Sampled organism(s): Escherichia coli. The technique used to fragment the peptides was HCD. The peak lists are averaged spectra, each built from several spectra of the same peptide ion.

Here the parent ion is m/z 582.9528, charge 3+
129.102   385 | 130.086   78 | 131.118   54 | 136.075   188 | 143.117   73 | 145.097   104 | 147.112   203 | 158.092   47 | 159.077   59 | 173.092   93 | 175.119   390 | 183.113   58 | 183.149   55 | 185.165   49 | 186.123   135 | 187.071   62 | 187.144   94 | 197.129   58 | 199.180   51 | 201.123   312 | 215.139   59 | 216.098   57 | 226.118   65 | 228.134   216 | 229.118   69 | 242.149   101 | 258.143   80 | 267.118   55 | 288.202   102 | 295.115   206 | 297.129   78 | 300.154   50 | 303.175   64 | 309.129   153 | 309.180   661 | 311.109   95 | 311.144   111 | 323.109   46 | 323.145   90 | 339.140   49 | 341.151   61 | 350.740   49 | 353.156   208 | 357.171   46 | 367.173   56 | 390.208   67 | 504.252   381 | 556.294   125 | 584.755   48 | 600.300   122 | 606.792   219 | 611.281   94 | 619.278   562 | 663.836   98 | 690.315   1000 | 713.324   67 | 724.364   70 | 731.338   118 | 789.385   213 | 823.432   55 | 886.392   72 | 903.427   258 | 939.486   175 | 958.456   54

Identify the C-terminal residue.
Residue: arginine (R).

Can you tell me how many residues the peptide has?
The peptide has 16 residues.

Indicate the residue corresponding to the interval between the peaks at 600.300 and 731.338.
That is a gap of 131.038, so it matches methionine (M) (residue mass 131.040).

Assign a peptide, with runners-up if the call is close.
IQEQTMLNVADNSGAR
P(correct): 99%
Alternative assignments: none

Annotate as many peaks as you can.
175.119 is y1; 303.175 is y3; 390.208 is y4; 504.252 is y5; 619.278 is y6; 690.315 is y7; 789.385 is y8; 903.427 is y9; 242.149 is b2; 600.300 is b5; 731.338 is b6; 958.456 is b8; 158.092 is y1-NH3; 886.392 is y9-NH3; 713.324 is b6-H2O; 216.098 is internal SGA

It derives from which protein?
Large ribosomal subunit protein uL14 (rplN, P0ADY3), residues 2 to 17.

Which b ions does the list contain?
b2, b5, b6 and b8.